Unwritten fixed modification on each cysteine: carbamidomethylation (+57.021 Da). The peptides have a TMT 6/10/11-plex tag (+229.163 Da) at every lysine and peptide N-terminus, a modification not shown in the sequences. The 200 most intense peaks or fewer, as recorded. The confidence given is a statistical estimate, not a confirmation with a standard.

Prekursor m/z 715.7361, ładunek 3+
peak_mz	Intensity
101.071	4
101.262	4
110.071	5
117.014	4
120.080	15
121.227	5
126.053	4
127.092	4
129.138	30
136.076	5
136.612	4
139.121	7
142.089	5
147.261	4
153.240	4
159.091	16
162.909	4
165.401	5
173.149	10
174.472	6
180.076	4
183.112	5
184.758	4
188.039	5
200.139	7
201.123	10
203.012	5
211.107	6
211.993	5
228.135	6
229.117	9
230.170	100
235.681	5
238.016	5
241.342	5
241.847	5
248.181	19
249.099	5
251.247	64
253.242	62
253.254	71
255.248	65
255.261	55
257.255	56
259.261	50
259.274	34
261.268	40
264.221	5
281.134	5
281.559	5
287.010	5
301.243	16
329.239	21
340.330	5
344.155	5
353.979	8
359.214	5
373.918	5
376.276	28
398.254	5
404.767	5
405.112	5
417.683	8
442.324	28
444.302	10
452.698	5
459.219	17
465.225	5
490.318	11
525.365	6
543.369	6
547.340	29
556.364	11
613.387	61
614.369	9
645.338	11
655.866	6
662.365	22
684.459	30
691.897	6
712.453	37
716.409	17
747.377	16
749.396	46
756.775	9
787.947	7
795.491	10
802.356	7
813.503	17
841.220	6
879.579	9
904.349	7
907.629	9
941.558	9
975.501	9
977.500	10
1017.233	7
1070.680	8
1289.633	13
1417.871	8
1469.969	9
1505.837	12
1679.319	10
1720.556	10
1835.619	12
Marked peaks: 101.071: Imm-Q; 129.138: tag reporter; 230.170: whole tag; 301.243: a1; 329.239: b1; 344.155: int TQN; 376.276: y1; 442.324: b2; 490.318: y2; 547.340: y3; 556.364: b3; 613.387: b4; 645.338: y4-NH3; 662.365: y4; 684.459: a5; 712.453: b5; 749.396: y5; 795.491: b6-H2O; 813.503: b6; 941.558: b7; 977.500: y7
Match: VLNGVTQNLDISN[Deamidated]GNK [99%]
Error: +1.0 ppm | Cleavages seen: 13 of 15 | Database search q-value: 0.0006 | Protein's organism: Mytilus galloprovincialis

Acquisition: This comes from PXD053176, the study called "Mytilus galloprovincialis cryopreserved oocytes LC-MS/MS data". The sample derives from Mytilus galloprovincialis. Sample details: material: oocytes; multiplexed conditions: seawater control, DMSO 1.5 M, ethylene glycol 1.5 M, each cryoprotectant with flash freezing or monitored slow freezing; fraction: 4. Protease: trypsin. Instrument: LTQ Orbitrap Elite.